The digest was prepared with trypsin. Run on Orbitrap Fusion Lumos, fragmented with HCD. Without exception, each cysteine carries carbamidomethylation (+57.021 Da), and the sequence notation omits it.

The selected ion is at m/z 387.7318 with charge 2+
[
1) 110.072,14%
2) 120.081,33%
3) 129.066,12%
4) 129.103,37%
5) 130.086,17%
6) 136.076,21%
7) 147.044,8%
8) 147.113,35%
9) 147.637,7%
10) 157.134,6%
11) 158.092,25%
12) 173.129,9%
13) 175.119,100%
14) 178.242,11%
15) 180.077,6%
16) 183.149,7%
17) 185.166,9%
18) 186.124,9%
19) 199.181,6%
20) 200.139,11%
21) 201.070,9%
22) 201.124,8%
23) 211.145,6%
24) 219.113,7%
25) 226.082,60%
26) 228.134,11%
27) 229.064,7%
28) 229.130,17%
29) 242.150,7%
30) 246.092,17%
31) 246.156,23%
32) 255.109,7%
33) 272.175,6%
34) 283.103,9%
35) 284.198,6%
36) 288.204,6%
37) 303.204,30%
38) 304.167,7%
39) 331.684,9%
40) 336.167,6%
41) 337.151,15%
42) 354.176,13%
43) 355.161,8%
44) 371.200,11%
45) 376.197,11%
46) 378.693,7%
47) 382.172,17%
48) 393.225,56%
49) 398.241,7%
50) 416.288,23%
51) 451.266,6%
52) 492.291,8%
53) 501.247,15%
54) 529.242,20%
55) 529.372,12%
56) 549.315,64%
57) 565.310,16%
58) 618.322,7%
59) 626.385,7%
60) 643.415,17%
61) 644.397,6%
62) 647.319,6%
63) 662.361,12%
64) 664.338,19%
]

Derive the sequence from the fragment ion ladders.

With m/z 387.7318 and charge 2+, the precursor has a neutral mass of 773.449 Da.

Here is the y series, read from the C-terminus and starting from water plus a proton (19.018):
y1 147.113: +128.095 = K
y 303.204: +156.091 = a gap that fits R, or G + V (order open)
y 416.288: +113.084 = L/I
y 529.372: +113.084 = L/I
y 643.415: +114.043 = N
MH+ - last y ion: 131.04 = M

That gives MNLL(156.091 Da)K; these steps do not settle the rest. Each L may be isoleucine.

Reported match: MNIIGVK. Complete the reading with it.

GV weighs 156.090, for the gap of 156.091.
The peptide's calculated mass is 773.447 Da.

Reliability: high
Assigned peaks: 129.103 (y1-H2O); 130.086 (y1-NH3); 147.113 (y1); 229.064 (b2-NH3); 246.092 (b2); 303.204 (y3); 416.288 (y4); 529.372 (y5); 626.385 (y6-NH3); 643.415 (y6)